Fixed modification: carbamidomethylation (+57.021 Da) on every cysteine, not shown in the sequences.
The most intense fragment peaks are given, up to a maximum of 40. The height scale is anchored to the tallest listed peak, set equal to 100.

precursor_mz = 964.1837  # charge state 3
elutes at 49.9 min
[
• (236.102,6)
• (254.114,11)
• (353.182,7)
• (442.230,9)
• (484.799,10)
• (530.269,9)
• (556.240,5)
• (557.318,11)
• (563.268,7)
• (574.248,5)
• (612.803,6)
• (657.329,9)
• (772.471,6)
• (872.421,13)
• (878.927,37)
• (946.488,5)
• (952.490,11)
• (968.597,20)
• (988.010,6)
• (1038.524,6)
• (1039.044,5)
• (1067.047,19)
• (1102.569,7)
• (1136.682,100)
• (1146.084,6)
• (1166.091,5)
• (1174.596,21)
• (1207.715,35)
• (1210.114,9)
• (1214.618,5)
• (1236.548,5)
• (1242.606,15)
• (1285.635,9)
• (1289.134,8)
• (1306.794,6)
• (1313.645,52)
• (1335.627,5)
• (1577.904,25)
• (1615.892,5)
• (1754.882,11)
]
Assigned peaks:
1136.682  y12
1313.645  b15
1207.715  y13
1577.904  y17
968.597  y10
1242.606  b14
872.421  b10
1754.882  b20
484.799  y10^2+
530.269  b6
442.230  int. PSSVA
657.329  b15^2+
563.268  b13-H2O^2+
772.471  y8
1306.794  y14
612.803  b14-H2O^2+
1214.618  a14
Interpretation: TRGSGAPASSPSSVAPSSVAPAPVALITGAAR - highly likely, 90%
Modified residues: none; Calculated monoisotopic mass: 2889.5308 Da; Precursor mass error: -0.5 ppm; Matched intensity: 61%; Protein's organism: Frankia alni; Measured neutral mass: 2889.529 Da; Residues whose order the peaks leave open: T1-A6, P7-S10, P11-V14, P16-S18, P21-A22, P23-V24, A25-R32

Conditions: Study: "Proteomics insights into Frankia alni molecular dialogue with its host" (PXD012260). The sample analysed here came from Frankia alni ACN14a. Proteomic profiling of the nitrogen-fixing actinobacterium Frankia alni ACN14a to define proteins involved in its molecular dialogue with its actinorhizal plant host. Sample conditions: strain: ACN14a. Proteolytic enzyme: trypsin. Recorded on Q Exactive.